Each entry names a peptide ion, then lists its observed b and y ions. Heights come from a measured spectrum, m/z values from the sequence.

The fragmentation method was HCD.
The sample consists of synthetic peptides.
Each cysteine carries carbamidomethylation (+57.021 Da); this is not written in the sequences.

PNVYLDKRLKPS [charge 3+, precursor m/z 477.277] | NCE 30
* 106.050/40 [y1]
* 203.103/97 [y2]
* 212.103/43 [b2]
* 311.171/19 [b3]
* 364.742/100 [y6^2]
* 422.256/5 [y7^2]
* 474.235/5 [b4]
* 478.798/12 [y8^2]
* 560.330/36 [y9^2]
* 609.864/43 [y10^2]
* 614.364/53 [b10^2]
* 662.890/29 [b11^2]
* 666.885/52 [y11^2]
* 702.346/14 [b6]
* 728.478/5 [y6]
* 843.505/9 [y7]
* 956.589/6 [y8]
* 1119.652/5 [y9]

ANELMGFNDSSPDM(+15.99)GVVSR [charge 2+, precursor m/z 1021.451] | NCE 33
* 175.119/12 [y1]
* 186.087/36 [b2]
* 262.151/28 [y2]
* 315.130/100 [b3]
* 361.219/33 [y3]
* 428.214/32 [b4]
* 460.288/3 [y4]
* 517.309/14 [y5]
* 559.254/6 [b5]
* 616.276/3 [b6]
* 664.345/24 [y6]
* 807.848/5 [y15^2]
* 876.424/57 [y8]
* 963.456/22 [y9]
* 1050.488/31 [y10]
* 1165.515/23 [y11]
* 1279.558/39 [y12]
* 1426.627/15 [y13]
* 1483.648/40 [y14]
* 1614.689/12 [y15]

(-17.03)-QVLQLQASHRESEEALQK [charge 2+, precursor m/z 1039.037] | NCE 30
* 147.113/15 [y1]
* 275.171/27 [y2]
* 324.192/15 [b3]
* 388.255/20 [y3]
* 452.250/38 [b4]
* 459.293/24 [y4]
* 565.334/19 [b5]
* 588.335/13 [y5]
* 680.852/3 [b12^2]
* 692.844/4 [y12^2]
* 693.393/3 [b6]
* 717.378/4 [y6]
* 745.373/8 [b13^2]
* 756.874/7 [y13^2]
* 764.430/9 [b7]
* 804.410/10 [y7]
* 809.895/51 [b14^2]
* 813.416/11 [y14^2]
* 845.413/100 [b15^2]
* 877.445/7 [y15^2]
* 901.955/54 [b16^2]
* 933.452/4 [y8]
* 933.987/7 [y16^2]
* 965.984/67 [b17^2]
* 988.521/3 [b9]
* 1089.553/8 [y9]
* 1144.622/4 [b10]
* 1226.612/7 [y10]
* 1273.665/6 [b11]
* 1313.644/13 [y11]
* 1360.697/2 [b12]
* 1384.682/15 [y12]
* 1489.739/9 [b13]
* 1512.740/7 [y13]
* 1618.782/13 [b14]
* 1625.824/5 [y14]
* 1689.819/10 [b15]
* 1802.903/17 [b16]

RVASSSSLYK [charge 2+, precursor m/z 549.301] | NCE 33
* 147.113/51 [y1]
* 256.177/1 [b2]
* 310.176/52 [y2]
* 394.717/1 [b8^2]
* 414.246/1 [b4]
* 423.260/3 [y3]
* 501.278/4 [b5]
* 510.292/2 [y4]
* 588.310/8 [b6]
* 597.324/2 [y5]
* 675.342/61 [b7]
* 771.388/7 [y7]
* 788.426/100 [b8]
* 842.425/4 [y8]
* 941.494/2 [y9]
* 951.489/42 [b9]

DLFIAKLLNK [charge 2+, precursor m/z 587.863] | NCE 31
* 147.113/16 [y1]
* 229.118/100 [b2]
* 261.156/12 [y2]
* 376.187/81 [b3]
* 400.274/7 [y7^2]
* 473.808/64 [y8^2]
* 489.271/9 [b4]
* 530.350/15 [y9^2]
* 560.308/16 [b5]
* 615.419/34 [y5]
* 799.540/82 [y7]
* 946.608/64 [y8]
* 1028.614/7 [b9]

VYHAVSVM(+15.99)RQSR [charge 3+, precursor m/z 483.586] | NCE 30
* 175.119/6 [y1]
* 263.139/7 [b2]
* 390.210/4 [y3]
* 400.198/26 [b3]
* 440.227/9 [y7^2]
* 471.235/6 [b4]
* 489.761/26 [y8^2]
* 525.280/100 [y9^2]
* 570.303/3 [b5]
* 593.809/81 [y10^2]
* 594.303/48 [b10^2]
* 675.341/16 [y11^2]

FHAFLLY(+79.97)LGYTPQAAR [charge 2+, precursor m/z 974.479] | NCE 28
* 175.119/17 [y1]
* 285.135/100 [b2]
* 356.172/74 [b3]
* 503.240/31 [b4]
* 542.305/23 [y5]
* 616.324/56 [b5]
* 729.408/25 [b6]
* 806.416/20 [y7]
* 863.437/76 [y8]
* 972.438/21 [b7]
* 976.521/70 [y9]
* 1085.522/24 [b8]
* 1142.543/21 [b9]
* 1219.551/51 [y10]
* 1332.635/94 [y11]
* 1445.719/76 [y12]
* 1663.824/26 [y14]